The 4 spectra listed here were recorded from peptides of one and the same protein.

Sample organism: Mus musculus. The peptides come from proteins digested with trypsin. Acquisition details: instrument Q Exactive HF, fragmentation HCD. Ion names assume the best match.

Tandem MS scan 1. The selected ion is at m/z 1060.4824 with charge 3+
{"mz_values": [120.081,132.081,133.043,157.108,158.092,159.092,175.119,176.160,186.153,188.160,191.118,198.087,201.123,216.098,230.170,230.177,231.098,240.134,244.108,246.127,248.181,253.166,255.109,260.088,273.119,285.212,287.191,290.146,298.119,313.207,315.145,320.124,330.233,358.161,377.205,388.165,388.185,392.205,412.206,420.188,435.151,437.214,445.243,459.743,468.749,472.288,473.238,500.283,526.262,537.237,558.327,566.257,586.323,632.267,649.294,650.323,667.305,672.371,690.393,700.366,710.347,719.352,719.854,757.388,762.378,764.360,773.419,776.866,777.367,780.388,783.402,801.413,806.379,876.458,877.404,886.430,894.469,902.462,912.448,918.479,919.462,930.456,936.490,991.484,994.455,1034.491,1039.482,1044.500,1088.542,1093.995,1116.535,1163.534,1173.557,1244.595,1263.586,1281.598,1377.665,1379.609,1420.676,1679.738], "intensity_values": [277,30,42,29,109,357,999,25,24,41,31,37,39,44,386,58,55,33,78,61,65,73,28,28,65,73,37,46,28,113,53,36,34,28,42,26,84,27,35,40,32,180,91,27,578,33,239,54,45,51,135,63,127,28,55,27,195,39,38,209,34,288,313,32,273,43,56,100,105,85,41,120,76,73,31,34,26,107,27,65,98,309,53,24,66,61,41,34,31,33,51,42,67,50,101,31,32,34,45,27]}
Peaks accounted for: 175.119 y1 | 290.146 y2 | 437.214 y3 | 566.257 y4 | 667.305 y5 | 412.206 y6++ | 936.490 y7 | 468.749 y7++ | 526.262 y8++ | 719.352 y12++ | 776.866 y13++ | 377.205 b1 | 537.237 b2 | 650.323 b3 | 764.360 b4 | 994.455 b6 | 157.108 y1-H2O | 158.092 y1-NH3 | 273.119 y2-NH3 | 420.188 y3-NH3 | 649.294 y5-H2O | 806.379 y6-NH3 | 918.479 y7-H2O | 919.462 y7-NH3 | 459.743 y7-H2O++ | 1034.491 y8-NH3 | 1163.534 y9-NH3 | 1420.676 y12-NH3 | 710.347 y12-H2O++ | 473.238 b2-CH4SO | 586.323 b3-CH4SO | 700.366 b4-CH4SO | 801.413 b5-CH4SO | 930.456 b6-CH4SO | 1116.535 b7-CH4SO | 1173.557 b8-CH4SO | 1244.595 b9-CH4SO | 198.087 internal-NT-H2O | 201.123 internal-SL | 216.098 internal-NT | 231.098 internal-TE | 244.108 internal-WG | 260.088 internal-DGS | 315.145 internal-WGA | 320.124 internal-FGD | 358.161 internal-LED | 388.165 internal-C[+57.0215]IN | 435.151 internal-FGDD | 500.283 internal-IRTE | 120.081 Imm-F | 133.043 Imm-C(cam) | 159.092 Imm-W | 230.170 tag ion | 719.854 y12++ 13C | 777.367 y13++ 13C
Best match: [+229.1629]-M[+15.9949]C[+57.0215]INTEWGAFGDDGSLEDIRTEFDR, probability 0.99

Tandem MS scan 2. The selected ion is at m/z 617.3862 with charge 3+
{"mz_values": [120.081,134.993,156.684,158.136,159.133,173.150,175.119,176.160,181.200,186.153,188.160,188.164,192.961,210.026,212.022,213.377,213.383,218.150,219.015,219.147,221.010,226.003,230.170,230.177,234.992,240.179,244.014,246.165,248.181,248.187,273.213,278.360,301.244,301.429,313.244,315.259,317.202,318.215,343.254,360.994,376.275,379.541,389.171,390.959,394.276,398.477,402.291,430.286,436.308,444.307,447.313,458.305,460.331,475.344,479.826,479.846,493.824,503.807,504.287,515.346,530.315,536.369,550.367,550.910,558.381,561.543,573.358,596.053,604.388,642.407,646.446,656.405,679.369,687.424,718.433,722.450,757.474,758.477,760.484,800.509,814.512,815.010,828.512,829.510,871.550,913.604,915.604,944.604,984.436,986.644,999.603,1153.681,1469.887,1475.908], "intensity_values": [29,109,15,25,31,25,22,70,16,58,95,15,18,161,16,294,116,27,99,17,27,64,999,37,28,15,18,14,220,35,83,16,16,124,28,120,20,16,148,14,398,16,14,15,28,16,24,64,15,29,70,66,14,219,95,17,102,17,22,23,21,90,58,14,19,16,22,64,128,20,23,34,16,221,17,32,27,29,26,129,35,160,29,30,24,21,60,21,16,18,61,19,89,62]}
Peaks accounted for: 376.275 y1 | 475.344 y2 | 604.388 y3 | 343.254 b1 | 430.286 b2 | 394.276 b3++ | 915.604 b4 | 458.305 b4++ | 986.644 b5 | 493.824 b5++ | 550.367 b6++ | 687.424 y4-CH4SO | 800.509 y5-CH4SO | 871.550 y6-CH4SO | 999.603 y7-CH4SO | 315.259 a1 | 402.291 a2 | 596.053 parent-CH4SO+++ | 573.358 internal-SK[+229.1629]Q | 230.170 tag ion
Best match: [+229.1629]-LSK[+229.1629]QALM[+15.9949]EVK[+229.1629], probability 0.99

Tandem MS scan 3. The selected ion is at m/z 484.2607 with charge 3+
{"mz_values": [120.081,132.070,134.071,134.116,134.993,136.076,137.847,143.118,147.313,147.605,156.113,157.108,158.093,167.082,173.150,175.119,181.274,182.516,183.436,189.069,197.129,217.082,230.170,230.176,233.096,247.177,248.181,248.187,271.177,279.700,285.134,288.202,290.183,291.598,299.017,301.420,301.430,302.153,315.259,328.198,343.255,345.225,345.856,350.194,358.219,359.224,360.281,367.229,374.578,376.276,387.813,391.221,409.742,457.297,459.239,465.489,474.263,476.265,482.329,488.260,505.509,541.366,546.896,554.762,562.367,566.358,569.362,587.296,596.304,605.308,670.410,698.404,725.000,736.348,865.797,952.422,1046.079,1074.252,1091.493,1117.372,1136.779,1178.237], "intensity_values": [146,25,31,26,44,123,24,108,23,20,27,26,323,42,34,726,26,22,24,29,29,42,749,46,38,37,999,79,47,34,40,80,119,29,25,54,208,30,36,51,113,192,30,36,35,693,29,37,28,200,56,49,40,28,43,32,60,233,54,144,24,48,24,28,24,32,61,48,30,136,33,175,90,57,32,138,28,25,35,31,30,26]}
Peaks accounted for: 175.119 y1 | 288.202 y2 | 345.225 y3 | 476.265 y4 | 605.308 y5 | 736.348 y6 | 952.422 y8 | 554.762 y9++ | 343.255 b1 | 358.219 b4++ | 488.260 b6++ | 157.108 y1-H2O | 158.093 y1-NH3 | 271.177 y2-NH3 | 328.198 y3-NH3 | 459.239 y4-NH3 | 587.296 y5-H2O | 1091.493 y9-NH3 | 482.329 b2-NH3 | 569.362 b3-NH3 | 698.404 b4-NH3 | 315.259 a1 | 302.153 internal-MGL | 230.170 tag ion
Best match: [+229.1629]-LRSEMEMGLR, probability 0.99

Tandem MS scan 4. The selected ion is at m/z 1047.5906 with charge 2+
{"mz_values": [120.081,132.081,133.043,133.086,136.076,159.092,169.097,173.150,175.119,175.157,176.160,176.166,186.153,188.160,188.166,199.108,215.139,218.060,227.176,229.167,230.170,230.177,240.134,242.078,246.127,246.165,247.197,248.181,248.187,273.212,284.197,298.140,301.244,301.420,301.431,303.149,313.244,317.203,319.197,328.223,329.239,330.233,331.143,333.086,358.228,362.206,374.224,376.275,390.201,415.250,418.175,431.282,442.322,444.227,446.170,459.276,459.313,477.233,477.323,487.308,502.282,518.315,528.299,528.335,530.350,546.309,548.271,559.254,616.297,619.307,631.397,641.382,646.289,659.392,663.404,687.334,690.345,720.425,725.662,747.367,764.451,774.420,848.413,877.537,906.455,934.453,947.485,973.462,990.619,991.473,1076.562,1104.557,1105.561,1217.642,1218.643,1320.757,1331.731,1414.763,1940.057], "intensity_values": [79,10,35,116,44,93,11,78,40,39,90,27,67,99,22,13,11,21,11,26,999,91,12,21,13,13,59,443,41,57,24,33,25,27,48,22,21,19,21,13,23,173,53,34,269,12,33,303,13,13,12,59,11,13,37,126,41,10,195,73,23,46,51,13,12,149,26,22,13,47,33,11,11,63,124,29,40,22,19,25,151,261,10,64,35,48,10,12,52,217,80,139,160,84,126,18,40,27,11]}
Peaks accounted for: 376.275 y1 | 477.323 y2 | 663.404 y3 | 764.451 y4 | 877.537 y5 | 990.619 y6 | 1320.757 y9 | 358.228 b1 | 459.276 b2 | 546.309 b3 | 659.392 b4 | 774.420 b5 | 934.453 b6 | 991.473 b7 | 1104.557 b8 | 1217.642 b9 | 459.313 y2-H2O | 528.299 b3-H2O | 641.382 b4-H2O | 973.462 b7-H2O | 330.233 a1 | 431.282 a2 | 518.315 a3 | 631.397 a4 | 906.455 a6 | 1076.562 a8 | 215.139 internal-IT | 218.060 internal-C[+57.0215]G | 227.176 internal-IL | 284.197 internal-GIL | 328.223 internal-LIT | 331.143 internal-C[+57.0215]GI | 333.086 internal-DC[+57.0215]G | 444.227 internal-C[+57.0215]GIL | 446.170 internal-LDC[+57.0215]G | 133.043 Imm-C(cam) | 159.092 Imm-W | 230.170 tag ion | 1105.561 b8 13C
Best match: [+229.1629]-QTSLDC[+57.0215]GILITWTK[+229.1629], probability 0.99

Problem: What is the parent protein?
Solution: Hexokinase-1 (Hk1, P17710).

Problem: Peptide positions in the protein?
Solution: MCINTEWGAFGDDGSLEDIRTEFDR (311-335), LSKQALMEVK (535-544), LRSEMEMGLR (547-556), QTSLDCGILITWTK (664-677).

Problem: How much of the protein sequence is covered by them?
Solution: They account for 59 of the protein's 974 residues (6%).